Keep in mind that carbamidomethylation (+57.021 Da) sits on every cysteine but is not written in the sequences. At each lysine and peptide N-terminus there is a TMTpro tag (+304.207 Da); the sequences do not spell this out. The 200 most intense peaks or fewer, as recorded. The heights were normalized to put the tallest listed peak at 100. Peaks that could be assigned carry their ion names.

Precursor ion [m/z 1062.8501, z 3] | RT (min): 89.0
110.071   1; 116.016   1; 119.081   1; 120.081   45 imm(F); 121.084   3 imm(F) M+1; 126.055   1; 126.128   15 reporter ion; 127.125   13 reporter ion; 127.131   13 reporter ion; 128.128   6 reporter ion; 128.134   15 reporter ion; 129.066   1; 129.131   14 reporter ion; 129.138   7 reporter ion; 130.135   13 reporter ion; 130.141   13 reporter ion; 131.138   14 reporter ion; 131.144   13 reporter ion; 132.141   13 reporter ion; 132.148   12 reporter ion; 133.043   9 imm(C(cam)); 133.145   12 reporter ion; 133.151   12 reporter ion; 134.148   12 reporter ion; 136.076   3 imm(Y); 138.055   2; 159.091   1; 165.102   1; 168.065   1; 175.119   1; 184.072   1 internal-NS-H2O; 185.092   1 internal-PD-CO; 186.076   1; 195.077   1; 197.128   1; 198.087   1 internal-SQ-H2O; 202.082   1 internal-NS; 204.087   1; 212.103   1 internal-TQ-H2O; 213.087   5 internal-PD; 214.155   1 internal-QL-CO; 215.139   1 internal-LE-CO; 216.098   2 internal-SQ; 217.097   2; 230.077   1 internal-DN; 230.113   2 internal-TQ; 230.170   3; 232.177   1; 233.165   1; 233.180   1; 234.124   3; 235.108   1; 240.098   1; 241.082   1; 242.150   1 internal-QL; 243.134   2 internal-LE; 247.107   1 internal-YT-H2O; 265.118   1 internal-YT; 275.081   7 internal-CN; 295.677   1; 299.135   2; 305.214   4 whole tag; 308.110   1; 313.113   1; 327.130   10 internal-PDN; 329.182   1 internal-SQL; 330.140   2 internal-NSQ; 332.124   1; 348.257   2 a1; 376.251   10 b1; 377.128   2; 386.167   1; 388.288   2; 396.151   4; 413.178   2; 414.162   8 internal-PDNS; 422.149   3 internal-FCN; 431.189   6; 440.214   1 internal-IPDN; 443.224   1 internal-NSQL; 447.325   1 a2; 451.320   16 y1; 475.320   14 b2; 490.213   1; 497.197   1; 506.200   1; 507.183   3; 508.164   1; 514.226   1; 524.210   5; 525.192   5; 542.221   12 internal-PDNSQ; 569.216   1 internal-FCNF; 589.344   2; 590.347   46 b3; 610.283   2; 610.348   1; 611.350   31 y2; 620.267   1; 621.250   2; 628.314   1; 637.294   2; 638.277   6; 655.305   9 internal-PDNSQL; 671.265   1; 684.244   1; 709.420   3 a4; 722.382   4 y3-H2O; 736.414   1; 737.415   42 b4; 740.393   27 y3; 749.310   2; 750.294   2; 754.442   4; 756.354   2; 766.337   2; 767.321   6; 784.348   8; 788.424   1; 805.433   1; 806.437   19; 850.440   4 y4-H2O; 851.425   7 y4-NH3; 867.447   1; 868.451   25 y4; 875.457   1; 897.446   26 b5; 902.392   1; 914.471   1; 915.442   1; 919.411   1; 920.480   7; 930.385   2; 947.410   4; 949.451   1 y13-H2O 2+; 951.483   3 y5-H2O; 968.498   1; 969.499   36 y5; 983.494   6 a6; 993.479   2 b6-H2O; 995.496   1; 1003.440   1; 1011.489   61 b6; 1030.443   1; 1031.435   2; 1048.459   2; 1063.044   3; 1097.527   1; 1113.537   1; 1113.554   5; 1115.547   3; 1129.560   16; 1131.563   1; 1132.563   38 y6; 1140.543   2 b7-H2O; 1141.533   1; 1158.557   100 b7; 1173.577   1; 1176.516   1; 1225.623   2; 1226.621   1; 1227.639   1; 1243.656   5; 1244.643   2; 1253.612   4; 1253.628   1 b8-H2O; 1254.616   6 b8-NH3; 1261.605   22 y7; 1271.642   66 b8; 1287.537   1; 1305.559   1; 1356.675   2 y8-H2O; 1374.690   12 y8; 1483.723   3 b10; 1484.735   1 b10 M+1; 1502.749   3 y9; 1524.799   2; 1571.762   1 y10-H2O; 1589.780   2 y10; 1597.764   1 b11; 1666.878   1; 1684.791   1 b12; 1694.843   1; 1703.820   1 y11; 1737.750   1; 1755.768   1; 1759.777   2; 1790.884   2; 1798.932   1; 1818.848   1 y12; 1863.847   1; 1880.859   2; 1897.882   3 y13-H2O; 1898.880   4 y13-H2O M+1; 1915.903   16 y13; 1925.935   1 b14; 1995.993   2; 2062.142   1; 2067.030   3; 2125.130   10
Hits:
* AVDFCNFIPDNSQLEYTQECK [very strong, 99%]
Elemental formula: C127[13C]14H214N30[15N]4O45S2 | Calculated mass: 3185.5295 Da | Cleavages seen: 20 of 20 | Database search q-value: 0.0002 | Species: Rattus norvegicus | Residues whose order the peaks leave open: none

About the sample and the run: Origin (species): Rattus norvegicus. The proteins had been digested by trypsin. The spectra were recorded on Q Exactive HF.